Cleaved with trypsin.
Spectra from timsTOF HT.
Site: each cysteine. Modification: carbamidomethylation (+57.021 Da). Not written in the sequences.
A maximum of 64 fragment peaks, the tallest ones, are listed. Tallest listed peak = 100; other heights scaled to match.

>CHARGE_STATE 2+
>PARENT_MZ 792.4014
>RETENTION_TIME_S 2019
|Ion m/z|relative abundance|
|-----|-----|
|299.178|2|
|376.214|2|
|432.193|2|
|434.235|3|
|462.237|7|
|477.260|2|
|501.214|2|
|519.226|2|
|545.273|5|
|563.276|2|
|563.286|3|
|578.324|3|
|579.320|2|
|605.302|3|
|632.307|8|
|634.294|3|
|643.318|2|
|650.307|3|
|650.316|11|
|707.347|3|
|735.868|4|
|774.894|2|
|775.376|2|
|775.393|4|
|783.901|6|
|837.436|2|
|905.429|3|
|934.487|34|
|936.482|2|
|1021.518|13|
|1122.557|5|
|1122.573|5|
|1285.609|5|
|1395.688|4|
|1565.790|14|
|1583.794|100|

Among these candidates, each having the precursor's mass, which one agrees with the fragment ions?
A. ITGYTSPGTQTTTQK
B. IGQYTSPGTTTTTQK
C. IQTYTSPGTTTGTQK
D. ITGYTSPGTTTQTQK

B, peptide IGQYTSPGTTTTTQK. How many b and y ions does each candidate match? 4 for A, 15 for B, 2 for C and 2 for D.

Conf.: very strong
Annotated peaks: 376.214 (y3) | 462.237 (b4) | 477.260 (y4) | 545.273 (b5-H2O) | 563.286 (b5) | 578.324 (y5) | 632.307 (b6-H2O) | 643.318 (y12 2+) | 650.316 (b6) | 707.347 (y13 2+) | 735.868 (y14 2+) | 783.901 (prec-NH3 2+) | 837.436 (y8) | 905.429 (b9) | 934.487 (y9) | 1021.518 (y10) | 1122.557 (y11) | 1285.609 (y12) | 1395.688 (y13-H2O) | 1583.794 (prec)